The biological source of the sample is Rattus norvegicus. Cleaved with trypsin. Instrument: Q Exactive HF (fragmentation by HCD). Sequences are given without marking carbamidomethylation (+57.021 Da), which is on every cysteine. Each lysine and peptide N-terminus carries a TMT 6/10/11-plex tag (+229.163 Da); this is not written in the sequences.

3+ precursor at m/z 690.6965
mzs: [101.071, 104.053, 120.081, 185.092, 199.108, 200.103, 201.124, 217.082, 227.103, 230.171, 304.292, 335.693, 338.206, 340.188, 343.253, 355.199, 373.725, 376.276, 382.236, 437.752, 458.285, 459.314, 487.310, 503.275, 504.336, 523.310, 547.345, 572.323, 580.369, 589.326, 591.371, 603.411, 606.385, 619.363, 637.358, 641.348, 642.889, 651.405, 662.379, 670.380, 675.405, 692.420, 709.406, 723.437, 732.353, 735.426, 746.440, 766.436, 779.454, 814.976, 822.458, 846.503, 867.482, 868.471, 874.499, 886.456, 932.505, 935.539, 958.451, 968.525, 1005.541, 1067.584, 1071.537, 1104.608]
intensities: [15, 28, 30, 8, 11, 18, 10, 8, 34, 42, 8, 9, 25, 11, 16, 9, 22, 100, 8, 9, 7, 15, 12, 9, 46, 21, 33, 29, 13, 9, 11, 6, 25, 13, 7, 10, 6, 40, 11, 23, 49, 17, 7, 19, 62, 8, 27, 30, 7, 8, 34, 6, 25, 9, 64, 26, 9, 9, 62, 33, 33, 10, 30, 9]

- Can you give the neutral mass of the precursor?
  It is 2069.068 Da, since (m/z − 1.00728) × 3 gives that value.

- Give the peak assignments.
  376.276  y1
523.310  y2
670.380  y3
335.693  y3++
886.456  y5
572.323  b3
732.353  b4
958.451  b6
1071.537  b7
459.314  y2-CH4SO
606.385  y3-CH4SO
735.426  y4-CH4SO
822.458  y5-CH4SO
935.539  y6-CH4SO
340.188  internal-PEL
104.053  imm. M
120.081  imm. F
230.171  whole tag

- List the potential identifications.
  NLDCPELISEFM[Oxidation]K
Reliability: 98%
Other candidates: n/a
Likely also present: FGIQAQMVTTDFQK, 3+, precursor 691.38. Ions: y2 504.336, b3 547.345, y3 651.405, b4 675.405, b5 746.440, y5 867.482, b6 874.499, y6 968.525, b7 1005.541, b8 1104.608